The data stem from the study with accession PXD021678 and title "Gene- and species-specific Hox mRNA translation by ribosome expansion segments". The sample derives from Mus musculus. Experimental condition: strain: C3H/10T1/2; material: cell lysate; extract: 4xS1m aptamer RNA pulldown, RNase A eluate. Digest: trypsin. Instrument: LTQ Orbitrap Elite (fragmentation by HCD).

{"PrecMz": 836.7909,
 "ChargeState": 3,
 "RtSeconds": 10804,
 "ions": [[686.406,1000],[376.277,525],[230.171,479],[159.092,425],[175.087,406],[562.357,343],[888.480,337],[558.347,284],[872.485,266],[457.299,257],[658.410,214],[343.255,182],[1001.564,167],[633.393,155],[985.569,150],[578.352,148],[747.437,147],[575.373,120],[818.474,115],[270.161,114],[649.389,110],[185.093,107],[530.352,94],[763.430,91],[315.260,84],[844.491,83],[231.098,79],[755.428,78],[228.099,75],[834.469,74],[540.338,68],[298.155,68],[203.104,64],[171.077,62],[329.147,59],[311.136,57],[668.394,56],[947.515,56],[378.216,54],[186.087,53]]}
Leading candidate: (+229.16)-INTQW(+15.99)LLTSGTTEANAWK(+229.16) (0.65)
Measured neutral mass: 2507.351 Da
Interpreted peaks: 159.092 = imm(W), 185.093 = internal TT-H2O, 186.087 = internal AN, 203.104 = internal TT, 230.171 = whole tag, 231.098 = internal TE, 315.260 = a1, 343.255 = b1, 376.277 = y1, 457.299 = b2, 530.352 = a3, 540.338 = b3-H2O, 558.347 = b3, 562.357 = y2, 633.393 = y3, 658.410 = a4, 668.394 = b4-H2O, 686.406 = b4, 747.437 = y4, 818.474 = y5, 888.480 = b5, 947.515 = y6, 1001.564 = b6